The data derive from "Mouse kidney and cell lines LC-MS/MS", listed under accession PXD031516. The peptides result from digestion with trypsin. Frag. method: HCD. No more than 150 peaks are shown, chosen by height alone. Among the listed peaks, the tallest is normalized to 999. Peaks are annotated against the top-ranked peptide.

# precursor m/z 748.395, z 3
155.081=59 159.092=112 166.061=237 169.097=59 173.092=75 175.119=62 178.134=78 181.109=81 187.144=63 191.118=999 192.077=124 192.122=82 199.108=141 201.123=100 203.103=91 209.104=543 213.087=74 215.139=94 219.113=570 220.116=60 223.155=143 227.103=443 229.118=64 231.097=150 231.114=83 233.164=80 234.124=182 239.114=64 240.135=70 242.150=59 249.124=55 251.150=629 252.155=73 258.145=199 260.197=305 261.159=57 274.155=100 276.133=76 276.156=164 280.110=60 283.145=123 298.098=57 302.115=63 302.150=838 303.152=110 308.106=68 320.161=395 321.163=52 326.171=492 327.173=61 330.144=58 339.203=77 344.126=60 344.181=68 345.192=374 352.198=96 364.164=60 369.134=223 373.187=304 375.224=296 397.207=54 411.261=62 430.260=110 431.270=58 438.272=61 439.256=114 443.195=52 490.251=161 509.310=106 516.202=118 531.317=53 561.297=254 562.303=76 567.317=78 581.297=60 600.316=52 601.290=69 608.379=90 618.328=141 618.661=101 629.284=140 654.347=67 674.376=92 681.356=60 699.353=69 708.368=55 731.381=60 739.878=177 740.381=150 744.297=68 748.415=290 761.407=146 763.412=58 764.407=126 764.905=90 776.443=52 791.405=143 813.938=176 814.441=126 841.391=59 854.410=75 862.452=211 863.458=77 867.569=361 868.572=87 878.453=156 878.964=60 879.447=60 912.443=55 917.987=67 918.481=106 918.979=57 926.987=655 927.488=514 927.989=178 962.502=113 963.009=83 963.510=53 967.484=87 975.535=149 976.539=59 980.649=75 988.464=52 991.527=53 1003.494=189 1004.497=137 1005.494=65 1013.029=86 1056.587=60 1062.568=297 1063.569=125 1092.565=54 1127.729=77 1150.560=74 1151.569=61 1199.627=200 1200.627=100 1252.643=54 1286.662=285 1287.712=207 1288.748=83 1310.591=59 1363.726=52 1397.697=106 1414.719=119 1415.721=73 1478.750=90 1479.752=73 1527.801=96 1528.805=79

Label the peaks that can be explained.
276.156 (y2 +EK), 375.224 (y3 +V), 490.251 (y4 +D), 674.376 (y6 +LA), 761.407 (y7 +S), 862.452 (y8 +T), 975.535 (y9 +L), 1062.568 (y10 +S), 1199.627 (y11 +H), 600.316 (y11++), 1286.662 (y12 +S), 1414.719 (y13 +Q), 1527.801 (y14 +L), 764.407 (y14++), 813.938 (y15++ +V), 878.453 (y16++ +E), 926.987 (y17++ +P), 962.502 (y18++ +A), 1013.029 (y19++ +T), 219.113 (b2 +AF), 320.161 (b3 +T), 258.145 (y2-H2O), 1397.697 (y13-NH3), 699.353 (y13-NH3++), 917.987 (y17-H2O++), 918.481 (y17-NH3++), 302.150 (b3-H2O), 373.187 (b4-H2O), 191.118 (a2), 155.081 (internal TA-H2O), 169.097 (internal AP), 173.092 (internal TA), 187.144 (internal LT-CO), 199.108 (internal PE-CO), 201.123 (internal SL), 215.139 (internal LT), 227.103 (internal PE), 229.118 (internal EV), 231.114 (internal FT-H2O), 242.150 (internal LQ), 249.124 (internal FT), 326.171 (internal PEV), 397.207 (internal APEV), 439.256 (internal PEVL), 567.317 (internal PEVLQ), 654.347 (internal PEVLQS), 192.122 (a2 isotope), 220.116 (b2 isotope), 303.152 (b3-H2O isotope), 321.163 (b3 isotope), 327.173 (internal PEV isotope), 764.905 (y14++ isotope), 814.441 (y15++ isotope), 863.458 (y8 isotope), 918.979 (y17-NH3++ isotope), 927.488 (y17++ isotope), 927.989 (y17++ 2nd isotope), 963.009 (y18++ isotope), 963.510 (y18++ 2nd isotope), 976.539 (y9 isotope), 1063.569 (y10 isotope), 1200.627 (y11 isotope), 1415.721 (y13 isotope), 1528.805 (y14 isotope)

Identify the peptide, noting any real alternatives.
AFTAPEVLQSHSLTSLADVEK, almost certain

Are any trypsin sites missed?
No site was missed.

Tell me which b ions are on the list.
b2 and b3.

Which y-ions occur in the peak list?
y2, y3, y4, y6, y7, y8, y9, y10, y11, y12, y13, y14, y15, y16, y17, y18 and y19.

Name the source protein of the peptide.
Tyrosine-protein phosphatase non-receptor type 13 (Ptpn13, G5E8B1), residues 78 to 98.